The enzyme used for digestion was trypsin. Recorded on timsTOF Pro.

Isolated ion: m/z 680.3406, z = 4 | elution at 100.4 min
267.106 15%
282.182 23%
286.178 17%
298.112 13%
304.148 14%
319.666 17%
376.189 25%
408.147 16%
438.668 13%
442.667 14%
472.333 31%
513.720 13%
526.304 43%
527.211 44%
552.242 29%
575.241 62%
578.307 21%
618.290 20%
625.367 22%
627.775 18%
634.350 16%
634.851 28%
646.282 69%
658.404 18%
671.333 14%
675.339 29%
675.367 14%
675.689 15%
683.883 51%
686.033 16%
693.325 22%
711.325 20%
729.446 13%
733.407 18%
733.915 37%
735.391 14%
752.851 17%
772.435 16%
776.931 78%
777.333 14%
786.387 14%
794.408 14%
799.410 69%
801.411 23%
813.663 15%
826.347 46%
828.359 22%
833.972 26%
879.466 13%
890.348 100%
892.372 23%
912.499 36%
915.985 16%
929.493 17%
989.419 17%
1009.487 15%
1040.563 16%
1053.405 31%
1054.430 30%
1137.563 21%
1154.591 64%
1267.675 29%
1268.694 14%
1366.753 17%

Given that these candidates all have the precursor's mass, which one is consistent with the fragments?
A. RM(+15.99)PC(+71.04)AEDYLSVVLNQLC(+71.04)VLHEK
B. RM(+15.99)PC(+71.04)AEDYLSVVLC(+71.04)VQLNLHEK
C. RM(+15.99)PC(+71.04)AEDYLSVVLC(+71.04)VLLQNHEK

RM(+15.99)PC(+71.04)AEDYLSVVLNQLC(+71.04)VLHEK, candidate A. Tally of matched b and y ions: 18 for A, 14 for B and 13 for C.

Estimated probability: 99%
Assignments: [(890.35, "b7"), (776.93, "y13++"), (799.41, "y6"), (646.28, "b5"), (1154.59, "y9"), (575.24, "b4"), (683.88, "y11++"), (826.35, "b7-CH4SO"), (527.21, "b8++"), (526.30, "y4"), (912.50, "y7"), (1053.41, "b8"), (1267.68, "y10"), (625.37, "y5"), (1137.56, "y9-NH3"), (711.33, "b6-CH4SO"), (618.29, "a5"), (733.41, "y12++"), (286.18, "SVV internal"), (1366.75, "y11"), (989.42, "b8-CH4SO"), (634.35, "y10++"), (1040.56, "y8"), (304.15, "b2"), (675.37, "y11-NH3++")]